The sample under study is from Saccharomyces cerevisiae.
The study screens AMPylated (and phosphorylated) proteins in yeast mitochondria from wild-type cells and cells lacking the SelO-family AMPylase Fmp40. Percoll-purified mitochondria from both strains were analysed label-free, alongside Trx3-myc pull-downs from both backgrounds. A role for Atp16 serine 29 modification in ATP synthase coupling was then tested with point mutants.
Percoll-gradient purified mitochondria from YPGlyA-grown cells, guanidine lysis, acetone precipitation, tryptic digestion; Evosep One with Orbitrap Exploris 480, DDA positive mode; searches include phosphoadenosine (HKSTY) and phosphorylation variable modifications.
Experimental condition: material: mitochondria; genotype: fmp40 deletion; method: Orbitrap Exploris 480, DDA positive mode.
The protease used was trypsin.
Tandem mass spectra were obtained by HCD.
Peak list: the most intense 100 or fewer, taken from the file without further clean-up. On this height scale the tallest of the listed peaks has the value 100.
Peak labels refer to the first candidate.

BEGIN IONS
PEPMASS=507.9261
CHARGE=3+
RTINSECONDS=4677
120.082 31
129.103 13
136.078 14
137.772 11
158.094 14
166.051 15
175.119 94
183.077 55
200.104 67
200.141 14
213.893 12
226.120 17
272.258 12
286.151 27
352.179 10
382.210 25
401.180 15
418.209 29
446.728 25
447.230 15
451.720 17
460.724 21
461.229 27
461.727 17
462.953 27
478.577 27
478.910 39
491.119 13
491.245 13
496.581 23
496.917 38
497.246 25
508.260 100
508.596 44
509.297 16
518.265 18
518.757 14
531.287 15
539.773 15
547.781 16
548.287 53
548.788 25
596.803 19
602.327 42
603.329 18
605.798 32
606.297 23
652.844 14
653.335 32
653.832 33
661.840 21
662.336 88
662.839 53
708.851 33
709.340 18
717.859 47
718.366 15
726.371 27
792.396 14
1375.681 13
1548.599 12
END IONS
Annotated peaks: 175.119 -> y(1) +R, 418.209 -> y(3) +NE, 531.287 -> y(4) +L, 602.327 -> y(5) +A, 491.245 -> y(8)^2+ +VIE(+37.95), 547.781 -> y(9)^2+ +L, 661.840 -> y(11)^2+ +LD, 200.104 -> b(2) +AQ, 158.094 -> y(1)-NH3, 286.151 -> y(2)-H2O, 401.180 -> y(3)-NH3, 653.335 -> y(11)-NH3^2+, 183.077 -> b(2)-NH3, 603.329 -> y(5) isotope, 653.832 -> y(11)-NH3^2+ isotope
Possible sequences:
* AQLDLVIEALNER + a calcium ion in place of two protons (+37.947 Da) (site open): 0.90
From protein: Glycerol-3-phosphate dehydrogenase, mitochondrial (GUT2, P32191); Observed mass: 1520.756 Da